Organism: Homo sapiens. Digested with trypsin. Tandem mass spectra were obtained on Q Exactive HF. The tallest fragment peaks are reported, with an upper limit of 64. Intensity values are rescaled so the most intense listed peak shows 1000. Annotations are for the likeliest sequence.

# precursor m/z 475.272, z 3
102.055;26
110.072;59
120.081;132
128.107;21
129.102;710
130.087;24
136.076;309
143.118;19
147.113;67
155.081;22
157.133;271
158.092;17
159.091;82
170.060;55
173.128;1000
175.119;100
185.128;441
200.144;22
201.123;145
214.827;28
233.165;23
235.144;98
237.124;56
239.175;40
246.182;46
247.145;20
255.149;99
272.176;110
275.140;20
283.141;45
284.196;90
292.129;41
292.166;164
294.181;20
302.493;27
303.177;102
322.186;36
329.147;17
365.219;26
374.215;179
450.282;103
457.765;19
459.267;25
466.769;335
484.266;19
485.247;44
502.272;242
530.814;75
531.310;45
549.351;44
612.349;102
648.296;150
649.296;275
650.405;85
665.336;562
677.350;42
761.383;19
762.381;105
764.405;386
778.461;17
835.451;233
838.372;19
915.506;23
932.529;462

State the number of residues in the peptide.
12 residues in total.

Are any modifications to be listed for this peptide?
No modification to report.

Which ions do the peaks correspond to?
y1 +R (175.12), y2 +F (322.19), y3 +K (450.28), y4 +V (549.35), y6 +QT (778.46), y8 +PG (932.53), y8^2+ (466.77), y9^2+ +K (530.81), y10^2+ +Y (612.35), b2 +SI (201.12), y1-NH3 (158.09), y8-NH3 (915.51), y8-H2O^2+ (457.77), a2 (173.13), internal-PGQ (283.14), immonium F (120.08), immonium Y (136.08)

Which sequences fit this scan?
SIYKPGQTVKFR [high, 99%]
Probably co-isolated: LAVYQAGAR (2+), giving b2 (185.13), b3 (284.20), y3 (303.18), y4 (374.22), y5 (502.27), y6 (665.34), y7 (764.41)